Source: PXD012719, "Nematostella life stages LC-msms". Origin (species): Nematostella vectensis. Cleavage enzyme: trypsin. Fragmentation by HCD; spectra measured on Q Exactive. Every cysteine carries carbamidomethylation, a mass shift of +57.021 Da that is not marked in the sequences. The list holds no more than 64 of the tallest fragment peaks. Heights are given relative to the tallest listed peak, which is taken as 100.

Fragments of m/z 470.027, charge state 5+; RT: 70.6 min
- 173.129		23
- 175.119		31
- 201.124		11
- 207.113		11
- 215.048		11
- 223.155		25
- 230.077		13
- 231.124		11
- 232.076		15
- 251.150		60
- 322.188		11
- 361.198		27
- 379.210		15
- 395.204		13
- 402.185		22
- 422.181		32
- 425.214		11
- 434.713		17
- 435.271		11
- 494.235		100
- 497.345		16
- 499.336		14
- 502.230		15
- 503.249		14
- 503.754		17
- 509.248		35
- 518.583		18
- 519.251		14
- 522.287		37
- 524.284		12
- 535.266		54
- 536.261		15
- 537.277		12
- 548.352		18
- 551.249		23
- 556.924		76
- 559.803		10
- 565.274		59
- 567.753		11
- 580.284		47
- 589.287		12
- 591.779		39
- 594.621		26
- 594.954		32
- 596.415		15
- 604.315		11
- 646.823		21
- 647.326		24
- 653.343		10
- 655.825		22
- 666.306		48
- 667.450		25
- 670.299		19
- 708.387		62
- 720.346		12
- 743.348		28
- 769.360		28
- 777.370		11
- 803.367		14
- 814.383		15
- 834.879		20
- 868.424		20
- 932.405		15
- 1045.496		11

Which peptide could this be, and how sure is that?
HLQDAIDNEKHLEHMLSCR 99%

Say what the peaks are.
173.129	internal-LS-CO
175.119	y(1)
201.124	internal-LS
223.155	a(2)
230.077	internal-DN
251.150	b(2)
361.198	b(3)-H2O
379.210	b(3)
402.185	y(6)(2+)
422.181	y(3)
494.235	b(4)
518.583	y(12)(3+)
535.266	y(4)
537.277	a(5)
556.924	y(13)(3+)
565.274	b(5)
591.779	y(9)(2+)
594.621	y(14)(3+)
594.954	y(14)(3+) M+1
646.823	y(10)-H2O(2+)
647.326	y(10)-H2O(2+) M+1
655.825	y(10)(2+)
666.306	y(5)
720.346	y(11)(2+)
777.370	y(12)(2+)
803.367	y(6)
834.879	y(13)(2+)
932.405	y(7)
1045.496	y(8)
Likely also present: GKVIVVAYANYGR/3 at m/z 470.60, with y(3) 395.204, b(5) 497.345, y(4) 509.248, y(5) 580.284, b(6) 596.415, b(7) 667.450, y(6) 743.348, y(7) 814.383